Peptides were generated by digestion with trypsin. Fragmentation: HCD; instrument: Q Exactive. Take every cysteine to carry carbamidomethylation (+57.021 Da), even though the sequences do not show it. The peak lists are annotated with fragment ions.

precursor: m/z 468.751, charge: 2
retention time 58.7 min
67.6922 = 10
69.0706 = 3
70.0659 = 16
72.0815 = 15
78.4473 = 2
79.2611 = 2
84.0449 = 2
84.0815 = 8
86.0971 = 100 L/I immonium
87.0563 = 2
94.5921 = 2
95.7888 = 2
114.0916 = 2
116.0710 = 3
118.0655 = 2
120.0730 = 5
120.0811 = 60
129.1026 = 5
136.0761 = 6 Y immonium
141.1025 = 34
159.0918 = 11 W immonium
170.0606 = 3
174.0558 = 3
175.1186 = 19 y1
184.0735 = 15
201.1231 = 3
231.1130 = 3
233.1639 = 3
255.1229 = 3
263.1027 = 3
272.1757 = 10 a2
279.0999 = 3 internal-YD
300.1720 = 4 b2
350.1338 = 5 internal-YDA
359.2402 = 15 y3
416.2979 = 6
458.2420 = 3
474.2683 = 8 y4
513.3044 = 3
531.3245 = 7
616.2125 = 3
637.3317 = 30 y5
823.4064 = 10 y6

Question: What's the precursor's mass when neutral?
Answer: 935.487 Da, from (m/z − 1.00728) × 2.

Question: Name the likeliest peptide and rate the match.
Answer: IWYDALR
Probability correct: 99%
Other contenders: n/a

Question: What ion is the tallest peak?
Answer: Identity of m/z 86.0971: L/I immonium - the immonium ion of leucine or isoleucine.